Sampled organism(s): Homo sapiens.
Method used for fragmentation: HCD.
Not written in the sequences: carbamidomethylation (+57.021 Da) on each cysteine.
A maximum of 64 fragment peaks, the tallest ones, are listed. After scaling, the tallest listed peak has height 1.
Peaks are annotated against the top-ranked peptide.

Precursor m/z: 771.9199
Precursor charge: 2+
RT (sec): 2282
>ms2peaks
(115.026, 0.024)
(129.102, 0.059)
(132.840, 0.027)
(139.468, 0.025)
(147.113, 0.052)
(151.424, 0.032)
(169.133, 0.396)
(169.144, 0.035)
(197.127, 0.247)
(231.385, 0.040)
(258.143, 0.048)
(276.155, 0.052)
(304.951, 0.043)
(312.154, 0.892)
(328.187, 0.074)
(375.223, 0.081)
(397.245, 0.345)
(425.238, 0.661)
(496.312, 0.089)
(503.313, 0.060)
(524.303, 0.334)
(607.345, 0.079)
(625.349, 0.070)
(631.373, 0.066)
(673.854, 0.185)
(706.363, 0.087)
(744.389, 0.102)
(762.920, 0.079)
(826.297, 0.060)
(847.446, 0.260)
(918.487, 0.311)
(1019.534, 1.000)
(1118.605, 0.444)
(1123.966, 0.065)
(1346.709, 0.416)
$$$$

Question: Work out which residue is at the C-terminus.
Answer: K (lysine).

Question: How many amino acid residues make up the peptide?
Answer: The peptide has 14 residues.

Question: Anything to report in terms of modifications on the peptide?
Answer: Negative.

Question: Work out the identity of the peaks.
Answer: {"147.11": "y_1", "276.16": "y_2", "375.22": "y_3", "503.31": "y_4", "631.37": "y_5", "847.45": "y_7", "918.49": "y_8", "1019.53": "y_9", "1118.61": "y_10", "1346.71": "y_12", "673.85": "y_12++", "197.13": "b_2", "312.15": "b_3", "425.24": "b_4", "524.30": "b_5", "625.35": "b_6", "129.10": "y_1-H2O", "258.14": "y_2-H2O", "607.35": "b_6-H2O", "169.13": "a_2", "397.25": "a_4", "496.31": "a_5", "762.92": "precursor-H2O++", "328.19": "internal VDL"}

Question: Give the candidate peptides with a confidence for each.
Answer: PVDLVTATDQKVEK (very strong, 99%)

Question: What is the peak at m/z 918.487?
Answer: mz=918.487; ion=y_8; description=the last 8 residues (ATDQKVEK), charge 1+

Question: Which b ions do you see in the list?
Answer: b2, b3, b4, b5 and b6.

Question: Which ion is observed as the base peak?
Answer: The m/z 1019.534 peak is y_9, meaning the last 9 residues (TATDQKVEK), charge 1+.

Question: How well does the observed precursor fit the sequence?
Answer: The m/z calculates to 771.9223, so the error is -3.1 ppm.